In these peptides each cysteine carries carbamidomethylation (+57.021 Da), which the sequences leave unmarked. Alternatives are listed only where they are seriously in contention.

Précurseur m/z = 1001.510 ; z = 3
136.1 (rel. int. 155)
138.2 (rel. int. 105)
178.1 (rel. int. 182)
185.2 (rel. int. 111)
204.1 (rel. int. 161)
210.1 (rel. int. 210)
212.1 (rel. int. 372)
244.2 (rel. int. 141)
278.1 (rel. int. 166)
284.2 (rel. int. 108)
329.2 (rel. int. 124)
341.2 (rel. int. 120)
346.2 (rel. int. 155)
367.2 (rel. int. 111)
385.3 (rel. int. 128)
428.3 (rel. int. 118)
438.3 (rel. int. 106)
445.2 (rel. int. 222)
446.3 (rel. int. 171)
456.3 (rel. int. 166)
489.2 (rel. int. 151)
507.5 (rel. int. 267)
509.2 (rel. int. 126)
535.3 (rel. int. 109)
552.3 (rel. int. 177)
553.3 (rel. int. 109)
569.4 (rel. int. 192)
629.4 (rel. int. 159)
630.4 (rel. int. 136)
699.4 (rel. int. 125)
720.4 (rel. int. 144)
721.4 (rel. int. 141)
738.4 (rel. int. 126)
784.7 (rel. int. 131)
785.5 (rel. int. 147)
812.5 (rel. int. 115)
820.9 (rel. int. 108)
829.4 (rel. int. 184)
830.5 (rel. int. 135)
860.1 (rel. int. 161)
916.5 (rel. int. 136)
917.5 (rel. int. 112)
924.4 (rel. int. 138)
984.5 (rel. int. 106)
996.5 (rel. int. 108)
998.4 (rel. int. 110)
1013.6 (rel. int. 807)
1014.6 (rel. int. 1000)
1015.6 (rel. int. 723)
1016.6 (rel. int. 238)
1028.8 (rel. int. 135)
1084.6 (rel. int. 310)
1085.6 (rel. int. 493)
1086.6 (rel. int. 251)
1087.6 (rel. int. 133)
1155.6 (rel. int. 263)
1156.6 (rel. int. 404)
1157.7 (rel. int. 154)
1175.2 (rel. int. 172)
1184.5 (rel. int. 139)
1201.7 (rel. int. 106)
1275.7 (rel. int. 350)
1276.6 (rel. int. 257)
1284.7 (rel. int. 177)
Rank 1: YNPNPDQ[Deamidated]SVSVTVTTNQAAPSSIALVQAK isolated at M+1
Estimated confidence: highly likely
Mods: deamidation on Q7 | Matched intensity: 31% | Bonds covered: 12 of 28 | Species: Homo sapiens | Neutral mass: 3001.508 Da (M+1 peak)
Identified fragments:
136.1 (rel. int. 155) [immonium Y]
138.2 (rel. int. 105) [?]
178.1 (rel. int. 182) [?]
185.2 (rel. int. 111) [?]
204.1 (rel. int. 161) [?]
210.1 (rel. int. 210) [?]
212.1 (rel. int. 372) [?]
244.2 (rel. int. 141) [?]
278.1 (rel. int. 166) [b2]
284.2 (rel. int. 108) [?]
329.2 (rel. int. 124) [y3-NH3]
341.2 (rel. int. 120) [?]
346.2 (rel. int. 155) [y3]
367.2 (rel. int. 111) [?]
385.3 (rel. int. 128) [?]
428.3 (rel. int. 118) [?]
438.3 (rel. int. 106) [?]
445.2 (rel. int. 222) [y4]
446.3 (rel. int. 171) [?]
456.3 (rel. int. 166) [?]
489.2 (rel. int. 151) [b4]
507.5 (rel. int. 267) [y10²⁺]
509.2 (rel. int. 126) [?]
535.3 (rel. int. 109) [?]
552.3 (rel. int. 177) [?]
553.3 (rel. int. 109) [?]
569.4 (rel. int. 192) [?]
629.4 (rel. int. 159) [y6]
630.4 (rel. int. 136) [?]
699.4 (rel. int. 125) [y14²⁺]
720.4 (rel. int. 144) [?]
721.4 (rel. int. 141) [?]
738.4 (rel. int. 126) [?]
784.7 (rel. int. 131) [?]
785.5 (rel. int. 147) [?]
812.5 (rel. int. 115) [y8-NH3]
820.9 (rel. int. 108) [?]
829.4 (rel. int. 184) [y8]
830.5 (rel. int. 135) [?]
860.1 (rel. int. 161) [b16²⁺]
916.5 (rel. int. 136) [y9]
917.5 (rel. int. 112) [?]
924.4 (rel. int. 138) [b17²⁺]
984.5 (rel. int. 106) [?]
996.5 (rel. int. 108) [y10-NH3]
998.4 (rel. int. 110) [b9-H2O]
1013.6 (rel. int. 807) [y10]
1014.6 (rel. int. 1000) [?]
1015.6 (rel. int. 723) [?]
1016.6 (rel. int. 238) [?]
1028.8 (rel. int. 135) [?]
1084.6 (rel. int. 310) [y11]
1085.6 (rel. int. 493) [?]
1086.6 (rel. int. 251) [?]
1087.6 (rel. int. 133) [?]
1155.6 (rel. int. 263) [y12]
1156.6 (rel. int. 404) [?]
1157.7 (rel. int. 154) [?]
1175.2 (rel. int. 172) [?]
1184.5 (rel. int. 139) [b11-H2O]
1201.7 (rel. int. 106) [?]
1275.7 (rel. int. 350) [?]
1276.6 (rel. int. 257) [?]
1284.7 (rel. int. 177) [?]

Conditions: This sample is of Homo sapiens origin. Sample details: material: cerebrospinal fluid. Digestion enzyme: trypsin. The measurements used Orbitrap Fusion Lumos as the mass spectrometer and HCD for fragmentation. Fragments were measured at unit resolution, so match them within 0.5 m/z.